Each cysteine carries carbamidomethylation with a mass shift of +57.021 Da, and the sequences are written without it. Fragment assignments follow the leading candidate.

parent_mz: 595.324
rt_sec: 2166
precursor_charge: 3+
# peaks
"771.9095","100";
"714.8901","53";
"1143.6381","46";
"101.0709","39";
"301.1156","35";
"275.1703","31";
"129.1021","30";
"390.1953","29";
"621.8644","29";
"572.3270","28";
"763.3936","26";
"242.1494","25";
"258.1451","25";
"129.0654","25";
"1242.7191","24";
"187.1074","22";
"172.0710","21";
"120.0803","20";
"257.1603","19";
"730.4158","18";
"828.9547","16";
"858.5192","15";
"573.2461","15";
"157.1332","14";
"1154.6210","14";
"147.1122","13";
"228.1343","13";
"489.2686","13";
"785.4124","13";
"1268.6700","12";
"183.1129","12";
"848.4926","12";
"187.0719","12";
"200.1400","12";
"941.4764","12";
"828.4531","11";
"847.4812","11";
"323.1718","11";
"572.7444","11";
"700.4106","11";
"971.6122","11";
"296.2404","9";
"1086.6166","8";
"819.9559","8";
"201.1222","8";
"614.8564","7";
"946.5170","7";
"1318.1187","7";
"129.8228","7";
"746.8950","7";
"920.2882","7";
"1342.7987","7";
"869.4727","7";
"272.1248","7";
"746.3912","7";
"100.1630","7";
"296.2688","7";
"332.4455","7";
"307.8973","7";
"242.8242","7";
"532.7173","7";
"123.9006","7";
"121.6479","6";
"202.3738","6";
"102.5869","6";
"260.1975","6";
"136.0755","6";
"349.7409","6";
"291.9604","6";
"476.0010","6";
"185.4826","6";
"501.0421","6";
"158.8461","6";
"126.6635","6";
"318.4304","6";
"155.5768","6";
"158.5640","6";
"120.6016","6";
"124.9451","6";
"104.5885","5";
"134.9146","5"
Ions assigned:
147.1122	y1
275.1703	y2
390.1953	y3
489.2686	y4
730.4158	y6
858.5192	y7
1086.6166	y9
1143.6381	y10
572.3270	y10++
1242.7191	y11
621.8644	y11++
714.8901	y13++
771.9095	y14++
828.4531	y15++
129.0654	b2
242.1494	b3
129.1021	y1-H2O
257.1603	y2-H2O
258.1451	y2-NH3
763.3936	y14-NH3++
746.3912	b15-H2O++
746.8950	b15-NH3++
101.0709	a2
172.0710	int(NG)
187.0719	int(GE)
200.1400	int(IN-CO)
228.1343	int(IN)
272.1248	int(VGD)
301.1156	int(NGE)
828.9547	y15++ 13C
Peptide call: GAINGEVGDLKQLVDQK, probability 99%
Modifications: none | Elemental formula: C76H130N22O27 | Intensity explained: 63% | Backbone bonds with an ion: 12 of 16 | From protein: EMILIN-2 (EMILIN2, Q9BXX0) | Position in protein: 477-493 | Observed mass: 1782.950 Da | Order taken from the database: G1-A2, G5-E6, D9-L10, Q12-L13

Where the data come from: In terms of species, the sample is from Homo sapiens. enzyme=trypsin. Fragmentation was carried out by HCD.